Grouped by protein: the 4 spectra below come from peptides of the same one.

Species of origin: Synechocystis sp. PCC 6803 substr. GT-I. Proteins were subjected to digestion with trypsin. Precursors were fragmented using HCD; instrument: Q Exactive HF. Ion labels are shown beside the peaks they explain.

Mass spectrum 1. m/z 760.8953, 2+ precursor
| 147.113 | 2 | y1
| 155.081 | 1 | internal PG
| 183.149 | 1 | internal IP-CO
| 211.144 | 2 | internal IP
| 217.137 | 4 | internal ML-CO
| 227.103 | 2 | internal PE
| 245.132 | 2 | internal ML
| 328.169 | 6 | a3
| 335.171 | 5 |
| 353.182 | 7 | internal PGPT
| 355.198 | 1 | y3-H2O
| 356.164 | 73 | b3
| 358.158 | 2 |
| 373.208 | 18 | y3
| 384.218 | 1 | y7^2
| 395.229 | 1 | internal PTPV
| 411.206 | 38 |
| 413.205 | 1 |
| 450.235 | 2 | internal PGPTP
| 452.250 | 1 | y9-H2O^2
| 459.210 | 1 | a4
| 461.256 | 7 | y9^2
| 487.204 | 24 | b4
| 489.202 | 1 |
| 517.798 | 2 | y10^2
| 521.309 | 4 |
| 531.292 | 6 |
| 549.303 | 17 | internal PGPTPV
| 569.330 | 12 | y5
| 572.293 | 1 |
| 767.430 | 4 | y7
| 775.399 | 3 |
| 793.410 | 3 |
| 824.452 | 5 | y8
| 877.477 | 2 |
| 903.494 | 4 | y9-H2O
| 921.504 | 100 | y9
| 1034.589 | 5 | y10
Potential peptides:
1) (pyro)-QMLMIPGPTPVPEK (0.99)

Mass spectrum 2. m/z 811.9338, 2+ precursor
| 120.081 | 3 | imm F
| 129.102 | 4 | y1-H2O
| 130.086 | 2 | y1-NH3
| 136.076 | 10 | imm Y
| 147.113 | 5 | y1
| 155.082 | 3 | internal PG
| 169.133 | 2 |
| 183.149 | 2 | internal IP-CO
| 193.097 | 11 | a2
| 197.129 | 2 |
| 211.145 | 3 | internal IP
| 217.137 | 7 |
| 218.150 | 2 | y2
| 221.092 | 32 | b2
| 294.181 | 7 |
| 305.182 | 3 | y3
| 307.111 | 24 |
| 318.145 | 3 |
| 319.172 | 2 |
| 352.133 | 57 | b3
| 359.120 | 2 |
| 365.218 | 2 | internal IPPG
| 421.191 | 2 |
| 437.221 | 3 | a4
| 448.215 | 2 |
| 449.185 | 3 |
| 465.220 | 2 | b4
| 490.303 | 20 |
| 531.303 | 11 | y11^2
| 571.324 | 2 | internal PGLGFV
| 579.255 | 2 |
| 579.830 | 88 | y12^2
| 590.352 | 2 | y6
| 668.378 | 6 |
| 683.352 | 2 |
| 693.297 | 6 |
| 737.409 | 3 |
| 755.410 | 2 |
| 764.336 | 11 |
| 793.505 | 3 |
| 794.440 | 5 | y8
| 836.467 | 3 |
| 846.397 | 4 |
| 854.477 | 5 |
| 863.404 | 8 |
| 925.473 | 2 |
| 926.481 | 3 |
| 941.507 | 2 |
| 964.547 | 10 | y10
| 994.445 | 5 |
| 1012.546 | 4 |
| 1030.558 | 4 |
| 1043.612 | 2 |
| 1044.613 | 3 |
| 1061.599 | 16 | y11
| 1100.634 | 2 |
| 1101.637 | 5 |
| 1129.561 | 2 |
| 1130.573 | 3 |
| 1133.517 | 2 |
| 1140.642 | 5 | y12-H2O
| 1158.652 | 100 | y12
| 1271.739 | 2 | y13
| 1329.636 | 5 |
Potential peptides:
1) GYMIPPGLGFVSVSAK (0.99)

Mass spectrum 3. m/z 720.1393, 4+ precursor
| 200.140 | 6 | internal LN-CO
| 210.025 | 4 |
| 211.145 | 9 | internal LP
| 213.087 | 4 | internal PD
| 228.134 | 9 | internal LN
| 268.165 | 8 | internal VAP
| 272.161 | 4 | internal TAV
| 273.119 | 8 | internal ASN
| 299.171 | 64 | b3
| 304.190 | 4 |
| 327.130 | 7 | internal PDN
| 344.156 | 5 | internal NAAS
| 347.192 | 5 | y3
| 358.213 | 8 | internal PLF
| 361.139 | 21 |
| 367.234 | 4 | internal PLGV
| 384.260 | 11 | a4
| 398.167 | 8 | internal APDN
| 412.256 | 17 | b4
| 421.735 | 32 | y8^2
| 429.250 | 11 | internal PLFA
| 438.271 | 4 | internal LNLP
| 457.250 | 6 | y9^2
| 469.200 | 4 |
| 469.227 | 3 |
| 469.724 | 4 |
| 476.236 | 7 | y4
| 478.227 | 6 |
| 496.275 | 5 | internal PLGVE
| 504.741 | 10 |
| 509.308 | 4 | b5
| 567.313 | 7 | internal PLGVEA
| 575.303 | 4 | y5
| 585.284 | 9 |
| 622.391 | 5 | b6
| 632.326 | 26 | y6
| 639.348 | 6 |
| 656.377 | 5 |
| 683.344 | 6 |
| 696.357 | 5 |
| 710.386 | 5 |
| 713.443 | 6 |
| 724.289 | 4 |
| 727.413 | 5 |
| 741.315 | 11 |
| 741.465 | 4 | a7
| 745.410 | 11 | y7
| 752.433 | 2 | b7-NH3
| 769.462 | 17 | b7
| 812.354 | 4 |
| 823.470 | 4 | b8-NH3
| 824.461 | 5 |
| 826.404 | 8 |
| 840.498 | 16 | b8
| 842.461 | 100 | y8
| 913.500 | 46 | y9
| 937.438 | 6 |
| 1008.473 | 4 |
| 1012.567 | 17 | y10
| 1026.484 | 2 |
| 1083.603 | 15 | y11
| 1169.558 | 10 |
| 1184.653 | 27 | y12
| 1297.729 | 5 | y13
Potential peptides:
1) ALNLPLFAPDNAASNAITAVAPLGVEAEK (0.99)

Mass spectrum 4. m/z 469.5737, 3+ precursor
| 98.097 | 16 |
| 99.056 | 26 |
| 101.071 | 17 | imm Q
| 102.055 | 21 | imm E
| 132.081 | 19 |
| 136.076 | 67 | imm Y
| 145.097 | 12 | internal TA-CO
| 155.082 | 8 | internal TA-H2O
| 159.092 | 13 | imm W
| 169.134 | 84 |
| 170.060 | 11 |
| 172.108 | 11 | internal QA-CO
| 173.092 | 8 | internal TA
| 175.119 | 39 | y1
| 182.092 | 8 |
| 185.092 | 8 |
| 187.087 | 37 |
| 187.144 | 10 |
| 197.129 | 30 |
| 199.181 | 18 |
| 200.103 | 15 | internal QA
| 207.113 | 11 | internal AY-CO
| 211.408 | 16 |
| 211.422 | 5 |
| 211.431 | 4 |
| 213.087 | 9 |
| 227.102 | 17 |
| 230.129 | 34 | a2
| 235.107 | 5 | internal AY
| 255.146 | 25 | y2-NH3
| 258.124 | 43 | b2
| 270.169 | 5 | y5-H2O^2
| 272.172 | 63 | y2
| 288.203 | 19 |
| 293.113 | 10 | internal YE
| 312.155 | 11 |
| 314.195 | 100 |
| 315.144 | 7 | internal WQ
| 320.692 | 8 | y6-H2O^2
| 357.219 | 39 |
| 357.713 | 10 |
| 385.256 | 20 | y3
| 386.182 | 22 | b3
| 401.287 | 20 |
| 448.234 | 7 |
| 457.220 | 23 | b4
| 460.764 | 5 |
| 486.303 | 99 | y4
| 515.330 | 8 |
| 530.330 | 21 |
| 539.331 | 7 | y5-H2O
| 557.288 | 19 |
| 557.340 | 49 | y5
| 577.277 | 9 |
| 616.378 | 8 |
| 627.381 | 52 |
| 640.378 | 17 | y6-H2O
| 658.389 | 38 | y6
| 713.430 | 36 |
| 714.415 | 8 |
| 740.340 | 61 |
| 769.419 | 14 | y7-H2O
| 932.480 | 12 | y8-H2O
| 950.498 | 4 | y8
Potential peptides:
1) AWQAYETATIPR (0.99)

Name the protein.
Soluble hydrogenase 42 kD subunit (sll1559, P74281).

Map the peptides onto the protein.
QMLMIPGPTPVPEK (5-18), GYMIPPGLGFVSVSAK (195-210), AWQAYETATIPR (211-222), ALNLPLFAPDNAASNAITAVAPLGVEAEK (283-311).

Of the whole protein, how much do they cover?
Residues covered: 71; residues in the protein: 384; coverage: 18%.